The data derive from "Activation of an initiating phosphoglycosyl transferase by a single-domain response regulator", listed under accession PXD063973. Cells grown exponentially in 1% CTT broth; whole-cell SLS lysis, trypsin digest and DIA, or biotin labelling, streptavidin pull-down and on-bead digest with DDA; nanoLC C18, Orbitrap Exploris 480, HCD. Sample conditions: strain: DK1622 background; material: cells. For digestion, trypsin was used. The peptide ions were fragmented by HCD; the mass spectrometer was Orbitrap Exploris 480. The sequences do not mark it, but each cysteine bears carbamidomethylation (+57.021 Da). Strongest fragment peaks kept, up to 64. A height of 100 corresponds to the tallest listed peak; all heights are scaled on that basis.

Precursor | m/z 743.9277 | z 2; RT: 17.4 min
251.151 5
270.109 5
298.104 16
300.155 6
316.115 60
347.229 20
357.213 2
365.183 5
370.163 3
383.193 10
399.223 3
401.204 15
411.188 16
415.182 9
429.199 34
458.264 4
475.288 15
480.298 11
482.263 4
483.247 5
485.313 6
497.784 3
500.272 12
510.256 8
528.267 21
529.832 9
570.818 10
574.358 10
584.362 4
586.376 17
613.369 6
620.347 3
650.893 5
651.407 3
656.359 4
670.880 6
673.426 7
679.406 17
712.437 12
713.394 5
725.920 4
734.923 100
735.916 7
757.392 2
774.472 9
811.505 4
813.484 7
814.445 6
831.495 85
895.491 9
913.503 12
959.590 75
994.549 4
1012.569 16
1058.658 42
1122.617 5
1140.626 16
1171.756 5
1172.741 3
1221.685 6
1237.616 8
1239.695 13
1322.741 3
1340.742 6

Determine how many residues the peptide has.
Length: 14 residues.

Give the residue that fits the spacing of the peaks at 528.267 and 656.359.
They sit 128.092 apart, and that matches lysine (K) (residue mass 128.095).

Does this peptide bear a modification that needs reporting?
No modifications to list.

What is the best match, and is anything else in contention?
  EGEIVKGTVVQVTK: 0.99

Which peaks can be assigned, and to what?
734.92 precursor-H2O++; 831.50 y(8); 959.59 y(9); 316.12 b(3); 1058.66 y(10); 429.20 b(4); 528.27 b(5); 347.23 y(3); 679.41 y(13)++; 586.38 y(11)++; 1140.63 b(11); 1012.57 b(10); 411.19 b(4)-H2O; 298.10 b(3)-H2O; 401.20 a(4); 475.29 y(4); 1239.70 b(12); 913.50 b(9); 500.27 a(5); 480.30 y(9)++; 570.82 b(11)++; 574.36 y(5); 895.49 b(9)-H2O; 774.47 y(7); 529.83 y(10)++; 510.26 b(5)-H2O; 813.48 y(8)-H2O; 673.43 y(6); 300.16 int(GEI); 1340.74 b(13); 670.88 b(13)++; 1221.69 b(12)-H2O; 650.89 y(12)++; 1122.62 b(11)-H2O; 458.26 y(4)-NH3; 656.36 b(6); 620.35 b(12)++; 497.78 b(10)-H2O++; 399.22 int(GEIV); 1322.74 b(13)-H2O; 357.21 int(GTVV)

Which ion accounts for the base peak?
Peak at m/z 734.923, assigned precursor-H2O++: the whole peptide after loss of water.

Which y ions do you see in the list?
y3, y4, y5, y6, y7, y8, y9, y10, y11, y12 and y13.